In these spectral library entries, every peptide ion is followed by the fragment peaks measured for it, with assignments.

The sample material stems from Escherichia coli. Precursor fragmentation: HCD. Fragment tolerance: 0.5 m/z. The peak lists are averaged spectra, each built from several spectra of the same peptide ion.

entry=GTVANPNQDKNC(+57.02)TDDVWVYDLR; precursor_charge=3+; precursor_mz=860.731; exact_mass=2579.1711
m/z|Rel. Int.|Ion
211.04|10|
212.17|15|
240.19|44|b3-H2O
244.18|9|
258.14|16|b3
283.26|9|
288.20|100|y2
289.14|15|
309.16|12|
329.30|8|b4
354.18|8|
380.16|9|
403.35|16|y3
408.17|9|
426.27|9|y6++ or b5-NH3
455.26|12|
566.30|31|y4
595.22|10|
665.40|41|y5
666.41|11|y5 13C
842.84|10|y13++
851.41|78|y6
852.47|23|y6 13C
950.45|26|y7
951.52|14|y7 13C
1060.62|11|y17-H2O++
1065.61|15|y8
1066.58|12|y8 13C
1069.79|64|y17++
1070.61|36|
1073.44|10|
1118.72|9|
1127.16|9|
1180.55|21|y9
1181.55|11|y9 13C
1188.40|9|
1281.64|15|y10
1282.59|15|y10 13C
1441.59|14|y11
1442.60|12|y11 13C
Posterior probability: 99%